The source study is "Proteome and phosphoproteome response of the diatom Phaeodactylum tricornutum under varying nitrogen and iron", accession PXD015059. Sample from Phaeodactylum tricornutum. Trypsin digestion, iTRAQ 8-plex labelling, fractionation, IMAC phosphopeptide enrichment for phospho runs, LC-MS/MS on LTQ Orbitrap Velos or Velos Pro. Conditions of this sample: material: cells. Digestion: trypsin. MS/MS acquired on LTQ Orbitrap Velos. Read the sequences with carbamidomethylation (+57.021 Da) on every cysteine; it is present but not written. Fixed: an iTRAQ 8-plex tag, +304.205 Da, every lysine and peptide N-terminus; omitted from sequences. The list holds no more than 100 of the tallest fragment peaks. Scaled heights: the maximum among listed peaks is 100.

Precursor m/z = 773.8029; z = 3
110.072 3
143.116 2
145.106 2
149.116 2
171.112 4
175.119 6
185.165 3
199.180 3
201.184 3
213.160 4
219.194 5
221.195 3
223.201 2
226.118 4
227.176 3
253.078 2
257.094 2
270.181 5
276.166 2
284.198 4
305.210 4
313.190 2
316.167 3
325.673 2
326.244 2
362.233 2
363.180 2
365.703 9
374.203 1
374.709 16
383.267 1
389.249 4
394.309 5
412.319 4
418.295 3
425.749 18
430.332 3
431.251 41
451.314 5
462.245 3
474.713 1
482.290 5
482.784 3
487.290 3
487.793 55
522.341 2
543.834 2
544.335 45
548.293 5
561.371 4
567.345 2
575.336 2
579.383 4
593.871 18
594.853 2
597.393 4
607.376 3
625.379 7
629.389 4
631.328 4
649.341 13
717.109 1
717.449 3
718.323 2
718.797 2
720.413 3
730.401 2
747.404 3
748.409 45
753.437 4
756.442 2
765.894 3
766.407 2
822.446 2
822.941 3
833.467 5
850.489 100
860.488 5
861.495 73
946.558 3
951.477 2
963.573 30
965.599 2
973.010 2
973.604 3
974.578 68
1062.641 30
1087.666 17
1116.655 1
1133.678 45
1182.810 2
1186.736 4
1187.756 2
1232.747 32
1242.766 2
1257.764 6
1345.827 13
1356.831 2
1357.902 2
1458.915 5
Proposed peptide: GADTVLLIVAVLPQHVLTR - firm
Modifications: only the fixed ones; Formula: C99[13C]7H183N28[15N]O28; Precursor mass error: -5.3 ppm; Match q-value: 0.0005; Source protein: indole-3-glycerol-phosphate synthase (PTTT1_LOCUS55179, A0A8J9X7X3); Residues the ladder does not order: A2-D3, H15-V16
Matched peaks:
110.072  immonium H
143.116  internal VA-CO
171.112  internal VA
175.119  y1
185.165  internal VL-CO
199.180  internal LL-CO
213.160  internal VL
226.118  internal PQ
227.176  internal LL
270.181  internal VAV
276.166  y2
284.198  internal IVA
305.210  intact tag
313.190  y5^2+
326.244  internal VLL
362.233  b1
363.180  internal PQH
383.267  internal IVAV
389.249  y3
425.749  y7^2+
462.245  internal PQHV
482.290  y8^2+
548.293  b3
567.345  y10^2+
607.376  y5-H2O
625.379  y5
631.328  b4-H2O
649.341  b4
730.401  b5-H2O
748.409  b5
753.437  y6
833.467  y7-NH3
850.489  y7
861.495  b6
946.558  y8-NH3
963.573  y8
974.578  b7
1062.641  y9
1087.666  b8
1116.655  y10-NH3
1133.678  y10
1186.736  b9
1232.747  y11
1257.764  b10
1345.827  y12
1356.831  b11
1458.915  y13